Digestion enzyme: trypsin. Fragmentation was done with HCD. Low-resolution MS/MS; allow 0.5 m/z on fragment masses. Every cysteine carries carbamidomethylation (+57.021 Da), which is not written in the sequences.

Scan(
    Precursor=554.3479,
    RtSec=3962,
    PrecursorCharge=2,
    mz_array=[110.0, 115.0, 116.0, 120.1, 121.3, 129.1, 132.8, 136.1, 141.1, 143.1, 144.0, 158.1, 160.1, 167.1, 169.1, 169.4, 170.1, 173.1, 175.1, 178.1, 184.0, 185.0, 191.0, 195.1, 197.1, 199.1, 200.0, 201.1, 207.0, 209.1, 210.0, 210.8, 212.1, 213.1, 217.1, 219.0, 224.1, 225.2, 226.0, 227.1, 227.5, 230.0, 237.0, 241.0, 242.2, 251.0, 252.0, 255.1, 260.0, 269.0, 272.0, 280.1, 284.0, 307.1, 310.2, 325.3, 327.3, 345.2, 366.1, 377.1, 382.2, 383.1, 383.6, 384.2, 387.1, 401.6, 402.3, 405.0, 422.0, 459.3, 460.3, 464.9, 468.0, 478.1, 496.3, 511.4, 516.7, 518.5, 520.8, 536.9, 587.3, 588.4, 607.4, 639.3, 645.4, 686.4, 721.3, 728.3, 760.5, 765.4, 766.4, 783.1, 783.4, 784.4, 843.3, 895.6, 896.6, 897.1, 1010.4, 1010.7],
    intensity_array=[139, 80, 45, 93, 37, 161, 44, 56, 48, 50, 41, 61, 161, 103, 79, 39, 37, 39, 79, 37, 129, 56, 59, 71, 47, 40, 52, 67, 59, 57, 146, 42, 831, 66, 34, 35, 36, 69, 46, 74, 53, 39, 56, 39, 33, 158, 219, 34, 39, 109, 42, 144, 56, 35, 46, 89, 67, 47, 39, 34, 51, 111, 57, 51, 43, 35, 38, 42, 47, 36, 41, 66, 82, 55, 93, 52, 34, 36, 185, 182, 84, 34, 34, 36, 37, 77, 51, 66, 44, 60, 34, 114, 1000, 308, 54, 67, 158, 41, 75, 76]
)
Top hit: PNLPVSVILR - 99%
Modified residues: none; Elemental formula: C51H90N14O13; Calculated mass: 1106.6812 Da; Precursor error: +0.1 ppm; Share of listed intensity explained: 36%; Bond coverage: 6 of 9; Neutral mass: 1106.681 Da; Termini: one end was not made by the enzyme; Residues whose order the peaks leave open: S6-L9
Annotation: 783.4: y7+, 212.1: b2+, 784.4: y7+ isotope, 896.6: y8+, 184.0: a2+, 325.3: b3+, 587.3: y5+, 175.1: y1+, 686.4: y6+, 1010.7: y9+, 195.1: b2-NH3+, 158.1: y1-NH3+, 765.4: y7-H2O+, 307.1: b3-H2O+, 588.4: y5+ isotope